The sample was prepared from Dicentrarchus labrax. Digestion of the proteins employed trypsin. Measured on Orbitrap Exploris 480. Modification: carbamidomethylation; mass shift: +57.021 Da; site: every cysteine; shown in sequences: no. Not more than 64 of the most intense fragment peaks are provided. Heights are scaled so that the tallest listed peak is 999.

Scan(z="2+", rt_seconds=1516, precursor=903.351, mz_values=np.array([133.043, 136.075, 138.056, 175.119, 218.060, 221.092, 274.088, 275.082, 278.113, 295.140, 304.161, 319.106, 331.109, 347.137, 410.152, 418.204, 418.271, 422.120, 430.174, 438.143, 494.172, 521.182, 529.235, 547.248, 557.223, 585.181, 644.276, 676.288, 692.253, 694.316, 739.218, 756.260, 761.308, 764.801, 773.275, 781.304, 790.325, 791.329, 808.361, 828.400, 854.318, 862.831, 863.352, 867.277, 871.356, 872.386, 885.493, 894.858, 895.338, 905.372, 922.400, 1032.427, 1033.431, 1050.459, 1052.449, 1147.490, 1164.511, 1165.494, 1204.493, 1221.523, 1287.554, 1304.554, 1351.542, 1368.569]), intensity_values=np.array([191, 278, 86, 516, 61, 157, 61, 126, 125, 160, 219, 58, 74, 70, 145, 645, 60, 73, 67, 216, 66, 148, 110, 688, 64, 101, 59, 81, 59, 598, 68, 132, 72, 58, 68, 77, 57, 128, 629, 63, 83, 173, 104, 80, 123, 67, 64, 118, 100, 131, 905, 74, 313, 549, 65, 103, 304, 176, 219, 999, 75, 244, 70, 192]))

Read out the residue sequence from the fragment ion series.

Neutral precursor mass: 1804.687 Da, from m/z 903.351 at charge 2+.

y ladder, starting at 19.018 for water plus a proton, read from the C-terminus:
y1 175.119: +156.101 = R
y2 304.161: +129.042 = E
y3 418.204: +114.043 = N
y4 547.248: +129.044 = E
y5 694.316: +147.068 = F
y6 808.361: +114.045 = N
y7 922.400: +114.039 = N
y8 1050.459: +128.059 = Q
y9 1164.511: +114.052 = N
y10 1221.523: +57.012 = G
y11 1368.569: +147.046 = M(+15.99)
Remainder from the last y ion to MH+: 437.13 = an unresolved gap

Series: b; read from: N-terminus; start: a proton (1.007):
b2 221.092: +220.085 = perhaps G + Y (order unknown)
b3 278.113: +57.021 = G
b4 438.143: +160.030 = C(+57.02)
b5 585.181: +147.038 = M(+15.99)

The steps fix [220.085]GCM[+15.9949]GNQNNFENER, where a mass stands for residues that they leave open.

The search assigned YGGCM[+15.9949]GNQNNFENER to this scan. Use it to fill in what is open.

Gap 220.085 -> YG (220.085)
Peptide mass: 1804.689 Da (calculated).

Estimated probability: 99%
Fragment assignments:
y10: 1221.523
y7: 922.400
y4: 547.248
y3: 418.204
y6: 808.361
y5: 694.316
y8: 1050.459
y1: 175.119
y8-NH3: 1033.431
y9: 1164.511
imm. Y: 136.075
y11-CH4SO: 1304.554
y2: 304.161
y10-NH3: 1204.493
b4: 438.143
y11: 1368.569
imm. C(cam): 133.043
b2: 221.092
b5-CH4SO: 521.182
a4: 410.152
y7-NH3: 905.372
y6-NH3: 791.329
internal GGC: 275.082
b3: 278.113
precursor-CH4SO 2+: 871.356
y4-H2O: 529.235
y9-NH3: 1147.490
b5: 585.181
b8-NH3: 867.277
internal GGCM[+15.9949]: 422.120
y11-NH3: 1351.542
b7-NH3: 739.218
internal GC: 218.060
internal M[+15.9949]GN: 319.106
y12 2+: 764.801